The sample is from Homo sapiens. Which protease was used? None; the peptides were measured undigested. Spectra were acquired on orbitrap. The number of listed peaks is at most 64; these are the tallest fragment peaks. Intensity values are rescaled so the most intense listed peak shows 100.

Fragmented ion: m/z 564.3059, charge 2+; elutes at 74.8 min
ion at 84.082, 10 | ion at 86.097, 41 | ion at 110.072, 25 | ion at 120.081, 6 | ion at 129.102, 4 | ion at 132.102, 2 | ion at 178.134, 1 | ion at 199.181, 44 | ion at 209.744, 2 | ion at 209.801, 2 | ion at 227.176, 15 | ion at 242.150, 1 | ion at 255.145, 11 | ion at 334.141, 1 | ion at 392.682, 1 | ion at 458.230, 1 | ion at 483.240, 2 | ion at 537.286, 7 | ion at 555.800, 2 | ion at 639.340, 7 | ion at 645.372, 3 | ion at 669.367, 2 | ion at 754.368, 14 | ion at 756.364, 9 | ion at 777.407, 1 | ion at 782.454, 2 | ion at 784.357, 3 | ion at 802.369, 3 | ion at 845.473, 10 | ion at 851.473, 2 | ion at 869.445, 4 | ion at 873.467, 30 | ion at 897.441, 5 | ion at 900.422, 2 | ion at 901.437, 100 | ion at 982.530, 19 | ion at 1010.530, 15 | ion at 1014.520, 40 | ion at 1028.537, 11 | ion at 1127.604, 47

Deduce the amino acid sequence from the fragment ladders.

The neutral mass calculated from the precursor m/z 564.3059 and charge 2+ is 1126.597 Da.

For the y series, read from the C-terminus and start from water plus a proton (19.018):
y2 255.145: +236.127 = a mass that would fit H + V
y4 483.240: +228.095 = a mass that would fit D + L/I, or E + V, or M + P, or N + N
y5 639.340: +156.100 = R
y6 754.368: +115.028 = D
y7 901.437: +147.069 = F
y8 1014.520: +113.083 = L/I
What remains between the final y ion and the whole peptide (MH+)? 113.08 = L/I

b series, read from the N-terminus, beginning at a proton (1.007):
b2 227.176: +226.169 = maybe L/I + L/I
b ion 645.372: +418.196 = a gap of unknown composition
b ion 873.467: +228.095 = a mass that would fit D + L/I, or E + V, or M + P, or N + N
b ion 1010.530: +137.063 = H
From the final b ion to the whole peptide (MH+ minus water): 99.06 = V

Result: LLFDR[228.095 Da]HV, incomplete where a mass is shown. L is written for L/I.

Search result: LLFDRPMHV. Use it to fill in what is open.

228.095 Da is PM, whose residues add up to 228.093.
The whole peptide comes to 1126.596 Da, against 1126.597 measured.

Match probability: 99%
Assignments: 255.145 is y2 +HV, 483.240 is y4 +PM, 639.340 is y5 +R, 754.368 is y6 +D, 901.437 is y7 +F, 1014.520 is y8 +L, 227.176 is b2 +LL, 645.372 is b5 +FDR, 873.467 is b7 +PM, 1010.530 is b8 +H, 199.181 is a2, 845.473 is a7, 982.530 is a8, 1127.604 is parent, 86.097 is immonium L/I, 110.072 is immonium H, 120.081 is immonium F